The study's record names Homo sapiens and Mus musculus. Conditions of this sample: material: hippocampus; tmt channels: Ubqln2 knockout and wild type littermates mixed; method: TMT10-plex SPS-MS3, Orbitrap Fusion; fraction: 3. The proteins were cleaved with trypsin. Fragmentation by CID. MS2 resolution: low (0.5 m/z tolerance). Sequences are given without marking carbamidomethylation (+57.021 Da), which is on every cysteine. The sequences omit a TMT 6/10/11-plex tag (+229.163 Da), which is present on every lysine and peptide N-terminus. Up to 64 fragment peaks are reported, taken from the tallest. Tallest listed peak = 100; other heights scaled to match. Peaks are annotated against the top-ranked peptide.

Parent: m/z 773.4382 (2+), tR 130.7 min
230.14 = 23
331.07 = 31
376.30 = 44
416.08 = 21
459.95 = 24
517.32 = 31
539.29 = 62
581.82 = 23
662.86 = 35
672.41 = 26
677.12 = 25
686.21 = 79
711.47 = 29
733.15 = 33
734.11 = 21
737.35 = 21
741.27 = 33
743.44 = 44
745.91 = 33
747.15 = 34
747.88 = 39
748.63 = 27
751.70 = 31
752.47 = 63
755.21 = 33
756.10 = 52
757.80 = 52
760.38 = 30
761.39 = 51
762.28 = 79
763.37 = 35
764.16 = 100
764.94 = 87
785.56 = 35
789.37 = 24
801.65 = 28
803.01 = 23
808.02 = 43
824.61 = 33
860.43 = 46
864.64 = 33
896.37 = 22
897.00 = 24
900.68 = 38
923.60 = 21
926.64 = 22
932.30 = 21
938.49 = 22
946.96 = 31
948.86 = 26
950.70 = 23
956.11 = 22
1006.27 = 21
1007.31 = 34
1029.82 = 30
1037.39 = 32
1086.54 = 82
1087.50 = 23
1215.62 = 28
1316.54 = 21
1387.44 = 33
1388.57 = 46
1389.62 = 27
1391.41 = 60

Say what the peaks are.
mz,ion
376.30,y1
539.29,y2
785.56,y4
1086.54,y7
1215.62,y8
331.07,b1
517.32,b3
761.39,b5
860.43,b6
764.16,prec-H2O++
1087.50,y7 isotope

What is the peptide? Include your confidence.
TEGPFVFYK (prob. 0.99)

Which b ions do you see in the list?
b1, b3, b5 and b6.

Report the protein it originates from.
Mitochondrial thiamine pyrophosphate carrier (Slc25a19, Q9DAM5, Mus musculus), residues 168 to 176.

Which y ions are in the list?
y1, y2, y4, y7 and y8.

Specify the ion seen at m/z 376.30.
The m/z 376.30 peak is y1, meaning the last residue (K), charge 1+.